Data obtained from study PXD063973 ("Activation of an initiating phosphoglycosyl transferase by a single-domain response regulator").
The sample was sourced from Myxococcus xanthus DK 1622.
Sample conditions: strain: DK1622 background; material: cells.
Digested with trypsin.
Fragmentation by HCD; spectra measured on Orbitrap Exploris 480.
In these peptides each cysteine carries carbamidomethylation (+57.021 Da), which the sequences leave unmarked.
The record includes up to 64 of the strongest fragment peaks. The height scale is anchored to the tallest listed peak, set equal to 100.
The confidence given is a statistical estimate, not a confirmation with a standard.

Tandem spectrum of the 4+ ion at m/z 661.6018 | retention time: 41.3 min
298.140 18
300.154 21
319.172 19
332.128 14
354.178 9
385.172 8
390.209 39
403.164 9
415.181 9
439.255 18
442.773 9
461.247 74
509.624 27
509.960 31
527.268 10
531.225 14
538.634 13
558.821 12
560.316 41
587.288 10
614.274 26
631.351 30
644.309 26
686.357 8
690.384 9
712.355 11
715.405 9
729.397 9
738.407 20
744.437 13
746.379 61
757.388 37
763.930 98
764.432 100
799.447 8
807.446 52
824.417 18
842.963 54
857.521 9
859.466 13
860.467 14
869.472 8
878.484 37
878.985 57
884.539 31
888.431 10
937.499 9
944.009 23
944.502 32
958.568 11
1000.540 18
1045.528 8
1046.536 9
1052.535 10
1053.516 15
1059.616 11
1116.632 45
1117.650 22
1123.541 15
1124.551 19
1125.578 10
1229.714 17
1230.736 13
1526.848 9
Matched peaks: y14^2+ 13C at 764.432, y14^2+ at 763.930, y17^2+ 13C at 878.985, y16^2+ at 842.963, y15^2+ at 807.446, y10 at 1116.632, y17^2+ at 878.484, b8 at 757.388, y14^3+ 13C at 509.960, y14^3+ at 509.624, b7 at 644.309, y18^2+ at 944.009, ELG internal at 300.154, y19^2+ at 1000.540, PAE internal at 298.140, y11 at 1229.714, b3 at 332.128, b6 at 531.225, y6 at 744.437, y15^3+ at 538.634, y10^2+ at 558.821, y8 at 958.568, y9 at 1059.616, b9 at 888.431, y7 at 857.521, y13^2+ at 715.405, b4 at 403.164, a8 at 729.397, y14 at 1526.848, y17-H2O^2+ at 869.472, SPAE internal at 385.172
What it could be:
#1 AMEAAGILMAASPAELGTTLQEALKR: 99%
Elemental formula: C113H195N31O37S2 | Calculated monoisotopic mass: 2642.3772 Da | Intensity explained: 56% | Bonds covered: 16 of 25 | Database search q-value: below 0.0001 | Protein: Succinate--CoA ligase [ADP-forming] subunit alpha (sucD, Q1D6I8) | Protein positions: 268-293 | Organism: Myxococcus xanthus | Observed mass: 2642.378 Da | Stretches of unproven order: A1-E3, A5-G6, A14-E15, Q21-R26